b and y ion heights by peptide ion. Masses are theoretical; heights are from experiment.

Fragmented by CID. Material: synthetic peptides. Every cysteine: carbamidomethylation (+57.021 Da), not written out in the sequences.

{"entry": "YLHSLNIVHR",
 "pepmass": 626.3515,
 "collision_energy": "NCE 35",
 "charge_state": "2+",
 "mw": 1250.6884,
 "msms": [[312.1779,60,"y2"],[411.2463,80,"y3"],[414.2136,170,"b3"],[419.7483,10,"y7^2"],[470.7662,10,"b8^2"],[488.2778,999,"y8^2"],[501.2456,40,"b4"],[524.3303,40,"y4"],[544.8198,60,"y9^2"],[614.3297,50,"b5"],[638.3733,160,"y5"],[728.3726,20,"b6"],[751.4573,150,"y6"],[838.4894,430,"y7"],[841.4567,60,"b7"],[940.5251,50,"b8"],[975.5483,100,"y8"],[1077.5840,60,"b9"]]}

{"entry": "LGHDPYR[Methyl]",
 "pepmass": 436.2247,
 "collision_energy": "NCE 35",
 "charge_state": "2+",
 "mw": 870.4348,
 "msms": [[189.1346,30,"y1"],[308.1717,110,"b3"],[342.1610,10,"b6^2"],[351.1719,999,"y5^2"],[379.6826,260,"y6^2"],[423.1987,240,"b4"],[449.2507,370,"y3"],[564.2776,210,"y4"],[683.3148,10,"b6"],[701.3365,20,"y5"]]}

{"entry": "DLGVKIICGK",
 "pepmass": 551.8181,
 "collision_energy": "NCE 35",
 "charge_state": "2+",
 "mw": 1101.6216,
 "msms": [[204.1343,30,"y2"],[229.1183,90,"b2"],[286.1397,240,"b3"],[359.7177,60,"y6^2"],[364.1649,130,"y3"],[385.2082,80,"b4"],[409.2519,40,"y7^2"],[437.7626,480,"y8^2"],[477.2490,150,"y4"],[494.3046,999,"y9^2"],[513.3031,20,"b5"],[590.3331,250,"y5"],[626.3872,60,"b6"],[718.4280,460,"y6"],[739.4713,80,"b7"],[817.4964,50,"y7"],[874.5179,190,"y8"],[899.5019,50,"b8"],[956.5234,30,"b9"]]}

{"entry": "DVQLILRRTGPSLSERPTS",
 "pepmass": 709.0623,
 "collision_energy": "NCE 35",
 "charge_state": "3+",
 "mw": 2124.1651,
 "msms": [[304.1503,200,"y3"],[343.1612,400,"b3"],[456.2453,300,"b4"],[460.2514,400,"y4"],[497.8115,300,"b8^2"],[569.3293,400,"b5"],[576.8460,200,"b10^2"],[589.2940,300,"y5"],[644.3362,600,"y12^2"],[668.8884,400,"b12^2"],[676.3260,800,"y6"],[682.4134,400,"b6"],[725.4304,200,"b13^2"],[768.9465,300,"b14^2"],[789.4101,400,"y7"],[833.4678,999,"b15^2"],[835.4708,100,"y15^2"],[838.5145,200,"b7"],[876.4421,200,"y8"],[892.0129,200,"y16^2"],[911.5183,300,"b16^2"],[973.4949,400,"y9"],[1030.5164,300,"y10"],[1131.5641,200,"y11"]]}

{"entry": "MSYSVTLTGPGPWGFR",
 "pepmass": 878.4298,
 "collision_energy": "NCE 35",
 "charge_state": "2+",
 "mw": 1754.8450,
 "msms": [[322.1874,20,"y2"],[379.2088,60,"y3"],[437.2219,10,"y8^2"],[469.1751,20,"b4"],[565.2881,40,"y4"],[568.2435,40,"b5"],[644.3458,30,"y12^2"],[662.3409,110,"y5"],[669.2913,60,"b6"],[687.8619,30,"y13^2"],[719.3624,120,"y6"],[769.3936,80,"y14^2"],[782.3753,50,"b7"],[812.9095,50,"y15^2"],[816.4152,999,"y7"],[873.4366,460,"y8"],[940.4445,160,"b9"],[974.4843,869,"y9"],[1037.4972,40,"b10"],[1087.5684,270,"y10"],[1094.5187,30,"b11"],[1188.6160,619,"y11"],[1287.6844,60,"y12"],[1374.7164,40,"y13"],[1377.6508,80,"b13"],[1434.6722,30,"b14"],[1581.7406,60,"b15"]]}

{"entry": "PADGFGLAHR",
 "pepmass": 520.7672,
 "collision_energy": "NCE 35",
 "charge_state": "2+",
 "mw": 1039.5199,
 "msms": [[169.0972,103,"b2"],[175.1190,138,"y1"],[277.1639,34,"y5^2"],[284.1241,517,"b3"],[312.1779,190,"y2"],[341.1456,138,"b4"],[350.6981,121,"y6^2"],[379.2088,138,"y7^2"],[383.2150,431,"y3"],[433.7114,121,"b9^2"],[436.7223,465,"y8^2"],[472.2408,344,"y9^2"],[488.2140,534,"b5"],[496.2990,190,"y4"],[545.2354,34,"b6"],[553.3205,999,"y5"],[658.3195,103,"b7"],[700.3889,293,"y6"],[729.3566,103,"b8"],[757.4104,706,"y7"],[866.4155,224,"b9"],[872.4373,706,"y8"],[943.4744,207,"y9"]]}

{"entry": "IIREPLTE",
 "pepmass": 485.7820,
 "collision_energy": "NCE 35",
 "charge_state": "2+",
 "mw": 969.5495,
 "msms": [[148.0604,160,"y1"],[227.1754,100,"b2"],[249.1081,649,"y2"],[362.1922,40,"y3"],[383.2765,110,"b3"],[412.2554,490,"b7^2"],[429.2400,220,"y7^2"],[459.2449,190,"y4"],[512.3191,150,"b4"],[588.2875,50,"y5"],[609.3719,40,"b5"],[722.4559,999,"b6"],[744.3887,410,"y6"],[823.5036,619,"b7"],[857.4727,30,"y7"]]}

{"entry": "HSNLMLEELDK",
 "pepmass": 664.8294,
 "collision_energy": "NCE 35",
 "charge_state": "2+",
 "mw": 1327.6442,
 "msms": [[225.0982,303,"b2"],[262.1397,131,"y2"],[292.1365,30,"b5^2"],[339.1411,71,"b3"],[373.7002,40,"y6^2"],[375.2238,212,"y3"],[413.1998,20,"b7^2"],[439.2204,30,"y7^2"],[452.2252,161,"b4"],[477.7211,20,"b8^2"],[504.2664,363,"y4"],[534.2631,50,"b9^2"],[552.7839,10,"y9^2"],[583.2657,192,"b5"],[591.7766,40,"b10^2"],[596.2999,61,"y10^2"],[633.3090,343,"y5"],[696.3497,202,"b6"],[746.3931,343,"y6"],[825.3923,373,"b7"],[877.4335,484,"y7"],[954.4349,232,"b8"],[990.5176,313,"y8"],[1067.5190,232,"b9"],[1104.5605,999,"y9"],[1182.5459,434,"b10"],[1191.5925,777,"y10"]]}

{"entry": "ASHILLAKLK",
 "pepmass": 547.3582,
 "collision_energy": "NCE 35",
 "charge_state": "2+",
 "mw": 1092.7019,
 "msms": [[260.1969,70,"y2"],[261.6554,10,"b5^2"],[296.1353,280,"b3"],[388.2918,60,"y3"],[409.2194,210,"b4"],[417.7634,20,"b8^2"],[459.3289,230,"y4"],[468.3237,999,"y8^2"],[474.3055,60,"b9^2"],[511.8397,30,"y9^2"],[522.3035,170,"b5"],[572.4130,190,"y5"],[635.3875,110,"b6"],[685.4971,519,"y6"],[706.4246,140,"b7"],[798.5811,330,"y7"],[834.5196,70,"b8"],[935.6401,20,"y8"],[947.6036,140,"b9"]]}